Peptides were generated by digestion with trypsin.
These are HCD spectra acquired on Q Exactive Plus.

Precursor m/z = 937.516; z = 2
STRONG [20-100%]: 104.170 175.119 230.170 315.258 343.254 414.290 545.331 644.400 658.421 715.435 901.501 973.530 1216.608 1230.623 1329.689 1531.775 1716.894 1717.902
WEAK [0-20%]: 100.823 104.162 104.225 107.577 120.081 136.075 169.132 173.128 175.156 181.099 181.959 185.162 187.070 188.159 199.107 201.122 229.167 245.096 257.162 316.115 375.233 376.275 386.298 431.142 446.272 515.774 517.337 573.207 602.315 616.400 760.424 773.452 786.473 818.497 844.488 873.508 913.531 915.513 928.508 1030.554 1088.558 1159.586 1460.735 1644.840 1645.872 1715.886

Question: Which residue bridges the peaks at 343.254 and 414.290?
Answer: Observed difference: 71.036. Matching residue: alanine (A). Residue mass: 71.037.

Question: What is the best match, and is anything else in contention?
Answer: [+229.1629]-IAMVAADEADLVATVR
Reliability: high

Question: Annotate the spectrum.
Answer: y1 (175.119), y3 (375.233), y4 (446.272), y6 (658.421), y7 (773.452), y8 (844.488), y9 (973.530), y10 (1088.558), y11 (1159.586), y12 (1230.623), y14 (1460.735), y15 (1531.775), b1 (343.254), b2 (414.290), b3 (545.331), b4 (644.400), b5 (715.435), b6 (786.473), b7 (901.501), b10 (1216.608), b11 (1329.689), y2-NH3 (257.162), a1 (315.258), a2 (386.298), a3 (517.337), a4 (616.400), a7 (873.508), parent-H2O(2+) (928.508), internal-TV-CO (173.128), internal-AD (187.070), internal-TV (201.122), internal-ADE (316.115), internal-DEAD (431.142), cleaved tag (230.170)

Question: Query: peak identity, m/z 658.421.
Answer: The annotation at m/z 658.421 is y6, which stands for the last 6 residues (LVATVR), charge 1+.

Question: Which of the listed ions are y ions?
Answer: y1, y3, y4, y6, y7, y8, y9, y10, y11, y12, y14 and y15.

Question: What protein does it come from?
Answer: 3'(2'),5'-bisphosphate nucleotidase CysQ (EKJ_02970, A0A3T1CEN6), residues 179 to 194 (shared; other genes: 1).